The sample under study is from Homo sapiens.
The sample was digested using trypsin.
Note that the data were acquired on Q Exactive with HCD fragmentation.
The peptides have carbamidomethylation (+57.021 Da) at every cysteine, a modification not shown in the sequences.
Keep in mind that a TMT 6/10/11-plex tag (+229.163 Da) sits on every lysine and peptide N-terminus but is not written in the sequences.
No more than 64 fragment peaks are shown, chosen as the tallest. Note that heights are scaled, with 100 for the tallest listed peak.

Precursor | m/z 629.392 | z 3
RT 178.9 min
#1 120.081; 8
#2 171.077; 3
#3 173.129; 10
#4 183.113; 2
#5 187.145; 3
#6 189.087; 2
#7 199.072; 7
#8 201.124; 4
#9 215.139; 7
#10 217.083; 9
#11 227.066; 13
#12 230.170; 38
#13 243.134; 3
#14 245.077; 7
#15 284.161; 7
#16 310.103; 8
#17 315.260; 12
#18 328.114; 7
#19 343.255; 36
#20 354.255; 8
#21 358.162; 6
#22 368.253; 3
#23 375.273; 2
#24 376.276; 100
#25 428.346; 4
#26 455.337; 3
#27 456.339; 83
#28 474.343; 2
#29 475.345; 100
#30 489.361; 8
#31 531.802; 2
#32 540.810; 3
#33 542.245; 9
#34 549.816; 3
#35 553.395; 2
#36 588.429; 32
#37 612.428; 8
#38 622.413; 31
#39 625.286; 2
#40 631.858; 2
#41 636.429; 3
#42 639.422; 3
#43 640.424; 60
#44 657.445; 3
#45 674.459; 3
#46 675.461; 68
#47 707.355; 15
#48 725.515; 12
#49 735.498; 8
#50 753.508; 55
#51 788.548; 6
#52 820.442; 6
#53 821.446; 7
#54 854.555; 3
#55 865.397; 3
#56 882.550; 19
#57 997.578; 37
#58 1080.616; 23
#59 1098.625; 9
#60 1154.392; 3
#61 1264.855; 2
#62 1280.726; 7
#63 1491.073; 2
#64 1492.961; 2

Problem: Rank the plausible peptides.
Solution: {"ILPSLEDTLSLVK": "99%"}

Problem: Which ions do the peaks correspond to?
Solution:
* 173.13 = int SL-CO
* 183.11 = int SL-H2O
* 187.15 = int TL-CO
* 189.09 = int DT-CO
* 199.07 = int DT-H2O
* 201.12 = int SL
* 215.14 = int TL
* 217.08 = int DT
* 227.07 = int ED-H2O
* 230.17 = intact tag
* 243.13 = int LE
* 245.08 = int ED
* 315.26 = a1
* 343.26 = b1
* 358.16 = int LED
* 376.28 = y1
* 428.35 = a2
* 456.34 = b2
* 475.35 = y2
* 542.25 = int PSLED
* 553.40 = b3
* 588.43 = y3
* 612.43 = a4
* 622.41 = b4-H2O
* 640.42 = b4
* 657.45 = y4-H2O
* 675.46 = y4
* 725.52 = a5
* 735.50 = b5-H2O
* 753.51 = b5
* 788.55 = y5
* 854.56 = a6
* 882.55 = b6
* 997.58 = b7
* 1080.62 = b8-H2O
* 1098.63 = b8
* 1280.73 = b10-H2O